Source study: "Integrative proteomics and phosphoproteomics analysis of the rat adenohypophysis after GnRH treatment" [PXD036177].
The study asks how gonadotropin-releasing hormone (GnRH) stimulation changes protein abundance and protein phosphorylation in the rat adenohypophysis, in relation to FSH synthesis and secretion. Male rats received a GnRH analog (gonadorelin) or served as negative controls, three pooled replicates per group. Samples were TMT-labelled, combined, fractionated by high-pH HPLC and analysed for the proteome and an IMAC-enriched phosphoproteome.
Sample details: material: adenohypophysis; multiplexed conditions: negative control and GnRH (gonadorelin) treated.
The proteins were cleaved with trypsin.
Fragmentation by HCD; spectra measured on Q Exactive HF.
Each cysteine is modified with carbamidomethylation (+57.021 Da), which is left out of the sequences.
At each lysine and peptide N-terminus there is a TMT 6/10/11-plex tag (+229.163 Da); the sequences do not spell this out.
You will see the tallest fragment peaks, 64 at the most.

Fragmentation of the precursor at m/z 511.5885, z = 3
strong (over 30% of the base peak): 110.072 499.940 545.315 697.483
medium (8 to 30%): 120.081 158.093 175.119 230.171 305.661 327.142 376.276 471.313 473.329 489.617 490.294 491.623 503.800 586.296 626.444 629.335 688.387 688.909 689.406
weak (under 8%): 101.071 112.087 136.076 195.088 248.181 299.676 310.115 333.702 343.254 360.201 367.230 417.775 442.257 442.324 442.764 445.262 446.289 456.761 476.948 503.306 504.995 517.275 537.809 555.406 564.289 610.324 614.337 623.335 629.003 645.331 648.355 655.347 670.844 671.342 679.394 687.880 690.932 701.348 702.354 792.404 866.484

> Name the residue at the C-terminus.
R, arginine.

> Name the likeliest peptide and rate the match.
HQDMFQDLNR (prob. 0.99)

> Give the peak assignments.
101.071 [imm(Q)], 110.072 [imm(H)], 112.087 [imm(R-NH3)], 120.081 [imm(F)], 158.093 [y1-NH3], 175.119 [y1], 230.171 [cleaved tag], 305.661 [b3(2+)], 367.230 [b1], 517.275 [y4], 610.324 [b3], 645.331 [y5], 792.404 [y6]

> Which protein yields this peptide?
Adhesion G protein-coupled receptor B1 (Adgrb1, C0HL12), residues 1485 to 1494.

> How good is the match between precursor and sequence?
Expected m/z 511.5874; deviation +2.1 ppm.